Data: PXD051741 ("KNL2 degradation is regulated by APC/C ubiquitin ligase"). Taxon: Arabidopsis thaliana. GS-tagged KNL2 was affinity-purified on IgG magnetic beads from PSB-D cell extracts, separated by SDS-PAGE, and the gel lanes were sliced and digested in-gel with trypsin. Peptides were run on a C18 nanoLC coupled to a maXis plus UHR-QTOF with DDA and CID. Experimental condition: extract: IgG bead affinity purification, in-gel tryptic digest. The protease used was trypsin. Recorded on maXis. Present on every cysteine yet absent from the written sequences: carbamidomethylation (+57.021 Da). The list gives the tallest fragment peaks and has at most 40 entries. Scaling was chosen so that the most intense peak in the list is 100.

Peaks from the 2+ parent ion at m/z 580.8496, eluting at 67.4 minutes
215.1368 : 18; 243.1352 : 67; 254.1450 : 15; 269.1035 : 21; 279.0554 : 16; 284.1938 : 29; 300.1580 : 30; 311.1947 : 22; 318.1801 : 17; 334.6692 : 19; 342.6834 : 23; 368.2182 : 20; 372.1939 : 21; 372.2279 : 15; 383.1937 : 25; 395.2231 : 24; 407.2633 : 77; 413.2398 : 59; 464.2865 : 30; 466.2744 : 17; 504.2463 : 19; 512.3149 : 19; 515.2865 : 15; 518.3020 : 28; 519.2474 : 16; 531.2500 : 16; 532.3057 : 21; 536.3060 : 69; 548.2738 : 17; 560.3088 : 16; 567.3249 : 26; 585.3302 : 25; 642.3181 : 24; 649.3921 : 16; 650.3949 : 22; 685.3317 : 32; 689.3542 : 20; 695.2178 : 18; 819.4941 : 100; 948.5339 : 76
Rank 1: VLEGLIEFLK, probability 99%
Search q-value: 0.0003
Fragment ions: 284.19 int GLI; 407.26 y3; 413.24 int LEGL; 518.30 y4-H2O; 536.31 y4; 649.39 y5; 819.49 y7; 948.53 y8